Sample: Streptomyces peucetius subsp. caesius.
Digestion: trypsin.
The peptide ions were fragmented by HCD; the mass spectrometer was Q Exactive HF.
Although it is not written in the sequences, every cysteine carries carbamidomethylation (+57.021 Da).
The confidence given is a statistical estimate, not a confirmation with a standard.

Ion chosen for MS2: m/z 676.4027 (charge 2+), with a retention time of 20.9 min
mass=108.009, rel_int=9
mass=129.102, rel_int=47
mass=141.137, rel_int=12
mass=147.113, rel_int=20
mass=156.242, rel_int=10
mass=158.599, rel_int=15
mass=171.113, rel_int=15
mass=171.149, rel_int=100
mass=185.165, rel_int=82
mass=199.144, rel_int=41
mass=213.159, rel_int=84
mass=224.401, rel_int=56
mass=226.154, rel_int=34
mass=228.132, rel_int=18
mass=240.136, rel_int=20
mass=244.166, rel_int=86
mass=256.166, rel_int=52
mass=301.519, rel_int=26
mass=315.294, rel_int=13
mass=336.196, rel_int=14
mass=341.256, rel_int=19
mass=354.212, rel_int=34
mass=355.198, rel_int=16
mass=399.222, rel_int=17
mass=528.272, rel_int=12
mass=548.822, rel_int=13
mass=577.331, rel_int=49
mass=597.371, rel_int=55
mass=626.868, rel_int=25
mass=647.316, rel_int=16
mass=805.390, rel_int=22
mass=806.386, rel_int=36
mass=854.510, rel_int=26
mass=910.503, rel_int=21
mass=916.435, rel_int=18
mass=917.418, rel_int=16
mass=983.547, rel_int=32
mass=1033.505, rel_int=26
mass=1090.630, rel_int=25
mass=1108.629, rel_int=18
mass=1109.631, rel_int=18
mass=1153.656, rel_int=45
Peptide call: VVGLEEKPKQPK
P(correct): 0.99
Also possible: none in contention
Modifications: none
Calculated mass: 1350.7871 Da
Precursor error: +2.8 ppm
Intensity explained: 59%
Bond coverage: 8 of 11
Protein match: Glucose-1-phosphate thymidylyltransferase (OGH68_11775, A0ABY6I525)
Order not shown by the fragments: E6-K7, P8-Q10
Assigned peaks:
mz,ion
129.10,y1-H2O
147.11,y1
171.11,int(GL)
171.15,a2
199.14,b2
226.15,y2-H2O
244.17,y2
256.17,b3
354.21,y3-H2O
355.20,y3-NH3
399.22,int(VGLE)
548.82,y9++
577.33,y10++
597.37,y5
626.87,y11++
854.51,y7
983.55,y8
1090.63,b10-H2O
1108.63,b10
1109.63,b10 iso1
1153.66,y10